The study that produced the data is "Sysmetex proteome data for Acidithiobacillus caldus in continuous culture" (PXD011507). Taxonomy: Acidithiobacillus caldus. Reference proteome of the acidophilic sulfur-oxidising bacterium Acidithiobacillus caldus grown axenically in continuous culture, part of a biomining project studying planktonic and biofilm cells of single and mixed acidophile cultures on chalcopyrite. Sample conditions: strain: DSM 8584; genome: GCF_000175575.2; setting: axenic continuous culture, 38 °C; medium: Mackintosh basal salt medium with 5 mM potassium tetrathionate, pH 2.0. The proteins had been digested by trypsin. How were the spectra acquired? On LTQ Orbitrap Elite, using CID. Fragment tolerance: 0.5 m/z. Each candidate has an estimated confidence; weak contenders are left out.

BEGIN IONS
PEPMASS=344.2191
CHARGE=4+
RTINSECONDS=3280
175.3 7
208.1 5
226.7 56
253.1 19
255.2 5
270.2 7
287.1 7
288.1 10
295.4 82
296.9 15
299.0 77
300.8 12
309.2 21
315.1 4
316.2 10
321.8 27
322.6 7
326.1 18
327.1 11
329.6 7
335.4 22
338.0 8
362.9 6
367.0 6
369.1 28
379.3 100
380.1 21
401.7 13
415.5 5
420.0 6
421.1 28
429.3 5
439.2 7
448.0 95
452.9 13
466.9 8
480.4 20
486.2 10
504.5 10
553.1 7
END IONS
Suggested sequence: LRPLHDRVVIR
Match confidence: 99%
Elemental formula: C61H108N22O14 | Calculated monoisotopic mass: 1372.8415 Da | Error: +4.2 ppm | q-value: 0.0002 | Protein match: Co-chaperonin GroES (groES, A0A1E7YR33) | Protein's organism: Acidithiobacillus caldus | Observed mass: 1372.847 Da | Order taken from the database: R2-P3, I10-R11
Labelled peaks:
b2-NH3 or y6+++	253.1
y2	288.1
y7+++	299.0
b5++	309.2
y5++	321.8
y9+++ or y3-H2O	369.1
y6++	379.3
y10+++	421.1
y7++	448.0
b4	480.4
y4	486.2
y8++	504.5